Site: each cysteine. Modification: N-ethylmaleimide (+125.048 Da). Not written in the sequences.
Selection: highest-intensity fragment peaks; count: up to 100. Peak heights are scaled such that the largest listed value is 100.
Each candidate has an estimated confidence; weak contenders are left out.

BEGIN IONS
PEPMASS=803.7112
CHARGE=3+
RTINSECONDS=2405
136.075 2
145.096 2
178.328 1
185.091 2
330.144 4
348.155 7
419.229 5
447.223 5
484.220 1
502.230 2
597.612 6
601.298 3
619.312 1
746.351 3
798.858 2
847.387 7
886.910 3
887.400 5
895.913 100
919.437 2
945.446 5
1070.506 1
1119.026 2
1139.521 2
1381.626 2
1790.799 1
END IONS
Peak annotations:
919.437: y8
1139.521: y10 +GY
1381.626: y13 +GGQ
798.858: y15²⁺ +SQ
847.387: y16²⁺ +P
1790.799: y17 +P
895.913: y17²⁺
945.446: y18²⁺ +V
1070.506: y20²⁺ +SY
1119.026: y21²⁺ +P
746.351: y21³⁺
619.312: b6
886.910: y17-H2O²⁺
887.400: y17-NH3²⁺
502.230: b5-H2O
601.298: b6-H2O
145.096: a2
185.091: int(PS)
330.144: int(PSY-H2O)
348.155: int(PSY)
447.223: int(PSYV)
136.075: imm. Y
Matches: {"TAPSYVPPSQGGQGYASTSHFNR": "90%"}
Molecular formula: C105H153N31O35 | Error: -1.1 ppm | Bonds covered: 9 of 22

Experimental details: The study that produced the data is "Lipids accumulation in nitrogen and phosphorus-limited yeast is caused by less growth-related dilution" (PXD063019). The study covers Yarrowia lipolytica and Rhodotorula toruloides. Recorded for this sample: strain: IFO0880; material: cells; method: label-free data-dependent acquisition, Orbitrap Fusion Lumos. Proteins were subjected to digestion with trypsin. Fragmentation: HCD.